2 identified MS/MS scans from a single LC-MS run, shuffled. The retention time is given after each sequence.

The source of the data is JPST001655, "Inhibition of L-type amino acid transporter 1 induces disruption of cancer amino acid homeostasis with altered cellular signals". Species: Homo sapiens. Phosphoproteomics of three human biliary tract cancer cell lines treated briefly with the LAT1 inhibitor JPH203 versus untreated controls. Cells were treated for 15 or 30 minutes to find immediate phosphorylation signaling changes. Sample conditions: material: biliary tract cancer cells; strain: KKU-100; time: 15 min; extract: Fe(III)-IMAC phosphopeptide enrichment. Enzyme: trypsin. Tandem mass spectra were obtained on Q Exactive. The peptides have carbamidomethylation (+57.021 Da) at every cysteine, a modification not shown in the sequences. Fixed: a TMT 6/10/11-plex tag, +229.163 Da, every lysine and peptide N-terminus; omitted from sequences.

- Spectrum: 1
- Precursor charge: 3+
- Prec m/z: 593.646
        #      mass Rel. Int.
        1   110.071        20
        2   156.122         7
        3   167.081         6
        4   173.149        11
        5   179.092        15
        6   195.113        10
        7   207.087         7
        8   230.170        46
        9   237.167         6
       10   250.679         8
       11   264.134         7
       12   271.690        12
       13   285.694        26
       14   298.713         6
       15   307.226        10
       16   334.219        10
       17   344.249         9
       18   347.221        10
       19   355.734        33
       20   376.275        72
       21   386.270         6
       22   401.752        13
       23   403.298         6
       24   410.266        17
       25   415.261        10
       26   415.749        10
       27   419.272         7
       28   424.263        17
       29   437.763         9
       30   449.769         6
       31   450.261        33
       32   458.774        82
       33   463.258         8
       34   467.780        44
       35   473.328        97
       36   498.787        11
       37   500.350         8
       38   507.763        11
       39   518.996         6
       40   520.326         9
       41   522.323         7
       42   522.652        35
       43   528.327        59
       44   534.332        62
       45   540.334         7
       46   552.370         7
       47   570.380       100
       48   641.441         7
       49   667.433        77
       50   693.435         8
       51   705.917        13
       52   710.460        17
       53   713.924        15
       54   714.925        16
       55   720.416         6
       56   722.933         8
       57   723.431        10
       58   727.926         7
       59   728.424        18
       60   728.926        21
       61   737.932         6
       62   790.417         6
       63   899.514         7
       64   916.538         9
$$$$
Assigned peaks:
376.275	y1
473.328	y2
237.167	y2++
570.380	y3
285.694	y3++
667.433	y4
334.219	y4++
386.270	b1
271.690	b2++
641.441	b3
552.370	y3-H2O
710.460	b4-H3PO4
355.734	b4-H3PO4++
424.263	b5-H3PO4++
507.763	b6-H3PO4++
195.113	internal PP
110.071	imm. H
230.170	whole tag
Putative peptide: RRVS(+79.97)HS(+79.97)PPPK
Chance of being right: 0.99
RT (min): 32.5

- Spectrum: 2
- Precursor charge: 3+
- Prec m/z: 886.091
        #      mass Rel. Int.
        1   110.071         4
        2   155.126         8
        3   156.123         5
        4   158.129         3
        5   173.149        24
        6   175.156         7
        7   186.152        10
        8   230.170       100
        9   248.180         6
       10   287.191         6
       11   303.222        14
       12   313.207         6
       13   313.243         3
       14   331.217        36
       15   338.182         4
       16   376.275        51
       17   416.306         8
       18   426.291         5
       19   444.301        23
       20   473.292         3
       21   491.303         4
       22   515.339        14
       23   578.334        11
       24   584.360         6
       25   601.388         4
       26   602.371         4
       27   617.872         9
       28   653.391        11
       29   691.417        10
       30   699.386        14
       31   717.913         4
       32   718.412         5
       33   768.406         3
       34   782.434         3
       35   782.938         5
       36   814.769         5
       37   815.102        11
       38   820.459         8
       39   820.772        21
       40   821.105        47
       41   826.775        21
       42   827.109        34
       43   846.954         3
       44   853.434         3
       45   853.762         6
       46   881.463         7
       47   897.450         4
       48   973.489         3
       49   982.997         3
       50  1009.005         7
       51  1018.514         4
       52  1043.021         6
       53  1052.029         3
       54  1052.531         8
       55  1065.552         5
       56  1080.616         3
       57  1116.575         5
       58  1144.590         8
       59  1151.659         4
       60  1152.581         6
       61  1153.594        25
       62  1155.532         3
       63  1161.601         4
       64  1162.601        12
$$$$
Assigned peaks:
376.275	y1
491.303	y2
578.334	y3
691.417	y4
820.459	y5
617.872	y7++
653.391	y8++
717.913	y9++
782.434	y10++
846.954	y11++
331.217	b1
444.301	b2
515.339	b3
473.292	y2-H2O
881.463	y12-H3PO4++
426.291	b2-H2O
584.360	b4-H3PO4
699.386	b5-H3PO4
303.222	a1
416.306	a2
853.434	precursor-H3PO4+++
230.170	whole tag
718.412	y9++ 13C
782.938	y10++ 13C
853.762	precursor-H3PO4+++ 13C
Putative peptide: TIAS(+79.97)DS(+79.97)EEEAGKELSDK
Chance of being right: 0.99
RT (min): 67.8